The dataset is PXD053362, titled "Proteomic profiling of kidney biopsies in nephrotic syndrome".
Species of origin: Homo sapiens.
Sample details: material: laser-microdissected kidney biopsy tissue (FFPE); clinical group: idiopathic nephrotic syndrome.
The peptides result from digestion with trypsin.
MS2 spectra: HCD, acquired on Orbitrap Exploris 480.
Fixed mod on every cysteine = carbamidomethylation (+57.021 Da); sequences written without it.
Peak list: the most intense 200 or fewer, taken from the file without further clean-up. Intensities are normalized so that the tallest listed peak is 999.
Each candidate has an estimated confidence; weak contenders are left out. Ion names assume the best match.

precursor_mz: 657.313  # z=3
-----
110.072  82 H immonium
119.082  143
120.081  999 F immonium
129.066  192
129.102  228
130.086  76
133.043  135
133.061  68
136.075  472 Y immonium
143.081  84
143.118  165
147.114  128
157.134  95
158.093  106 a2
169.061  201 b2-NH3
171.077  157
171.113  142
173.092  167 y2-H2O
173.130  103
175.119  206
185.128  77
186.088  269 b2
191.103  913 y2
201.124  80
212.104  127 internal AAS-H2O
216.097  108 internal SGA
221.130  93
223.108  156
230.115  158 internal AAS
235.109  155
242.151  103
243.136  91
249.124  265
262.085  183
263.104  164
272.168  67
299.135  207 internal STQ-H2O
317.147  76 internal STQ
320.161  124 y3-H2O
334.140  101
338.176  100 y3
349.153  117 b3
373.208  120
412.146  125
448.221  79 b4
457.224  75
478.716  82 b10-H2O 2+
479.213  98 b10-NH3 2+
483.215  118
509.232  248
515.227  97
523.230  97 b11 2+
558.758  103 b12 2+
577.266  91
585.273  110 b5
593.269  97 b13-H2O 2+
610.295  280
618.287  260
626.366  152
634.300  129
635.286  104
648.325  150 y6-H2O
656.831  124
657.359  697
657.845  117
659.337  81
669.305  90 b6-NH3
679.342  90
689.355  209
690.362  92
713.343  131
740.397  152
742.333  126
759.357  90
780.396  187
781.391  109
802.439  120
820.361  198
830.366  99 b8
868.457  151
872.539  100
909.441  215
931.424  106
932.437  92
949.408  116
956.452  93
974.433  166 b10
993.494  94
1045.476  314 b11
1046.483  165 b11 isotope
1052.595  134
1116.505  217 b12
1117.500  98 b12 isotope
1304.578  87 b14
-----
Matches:
* GQYVHTGSSGAASTQSLFTA - very strong
Modifications: none; Molecular formula: C84H128N24O31; Explained intensity: 41%; Bond coverage: 11 of 19; Protein's organism: Homo sapiens; Measured neutral mass: 1968.917 Da; Order not shown by the fragments: G1-Q2, T6-S8, S9-G10, S13-T14, Q15-L17, T19-A20